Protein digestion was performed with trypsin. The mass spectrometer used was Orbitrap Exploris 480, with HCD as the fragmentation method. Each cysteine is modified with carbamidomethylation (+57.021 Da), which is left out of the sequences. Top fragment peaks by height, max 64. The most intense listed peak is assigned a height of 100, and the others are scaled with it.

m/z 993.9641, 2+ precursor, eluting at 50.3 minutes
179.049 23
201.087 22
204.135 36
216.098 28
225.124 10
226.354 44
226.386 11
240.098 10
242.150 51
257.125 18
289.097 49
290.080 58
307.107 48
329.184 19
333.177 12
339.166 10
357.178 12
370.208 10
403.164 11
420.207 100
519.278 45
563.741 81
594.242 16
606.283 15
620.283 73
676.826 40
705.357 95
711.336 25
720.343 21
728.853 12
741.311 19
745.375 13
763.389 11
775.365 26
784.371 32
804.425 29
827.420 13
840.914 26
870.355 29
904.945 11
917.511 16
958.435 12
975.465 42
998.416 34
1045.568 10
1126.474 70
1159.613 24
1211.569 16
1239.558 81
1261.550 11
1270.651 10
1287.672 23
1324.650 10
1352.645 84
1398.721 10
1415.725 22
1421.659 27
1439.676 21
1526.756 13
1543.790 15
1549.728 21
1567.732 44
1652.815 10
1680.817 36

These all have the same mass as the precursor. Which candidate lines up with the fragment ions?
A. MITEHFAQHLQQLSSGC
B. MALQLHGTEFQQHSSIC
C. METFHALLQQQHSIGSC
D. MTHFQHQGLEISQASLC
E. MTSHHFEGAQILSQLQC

Answer: E, MTSHHFEGAQILSQLQC.

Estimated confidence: 0.99
Peak annotations: 179.049 y1 | 216.098 internal SQ | 242.150 internal QI | 257.125 internal GAQ | 289.097 y2-H2O | 290.080 y2-NH3 | 307.107 y2 | 329.184 internal LSQ | 370.208 internal QLQ | 403.164 y3-NH3 | 563.741 b10++ | 594.242 b5 | 620.283 b11++ | 676.826 b12++ | 711.336 b13-H2O++ | 720.343 b13++ | 741.311 b6 | 775.365 b14-H2O++ | 784.371 b14++ | 840.914 b15++ | 870.355 b7 | 904.945 b16++ | 998.416 b9 | 1126.474 b10 | 1211.569 a11 | 1239.558 b11 | 1324.650 a12 | 1352.645 b12 | 1421.659 b13-H2O | 1439.676 b13 | 1549.728 b14-H2O | 1567.732 b14 | 1652.815 a15 | 1680.817 b15